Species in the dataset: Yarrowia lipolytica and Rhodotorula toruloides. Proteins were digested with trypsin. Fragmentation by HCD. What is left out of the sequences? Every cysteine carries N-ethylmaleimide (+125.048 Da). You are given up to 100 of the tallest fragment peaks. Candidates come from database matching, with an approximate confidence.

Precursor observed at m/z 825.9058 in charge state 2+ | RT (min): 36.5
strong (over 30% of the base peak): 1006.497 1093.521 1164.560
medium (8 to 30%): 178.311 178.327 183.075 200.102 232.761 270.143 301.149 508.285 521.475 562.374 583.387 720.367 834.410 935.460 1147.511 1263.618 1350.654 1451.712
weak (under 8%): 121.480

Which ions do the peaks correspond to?
508.285 (y4) | 720.367 (y6) | 834.410 (y7) | 935.460 (y8) | 1006.497 (y9) | 1093.521 (y10) | 1164.560 (y11) | 1263.618 (y12) | 1350.654 (y13) | 1451.712 (y14) | 200.102 (b2) | 301.149 (b3) | 183.075 (b2-NH3)

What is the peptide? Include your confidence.
AQTSVASATNPDVAYR
How sure: 99%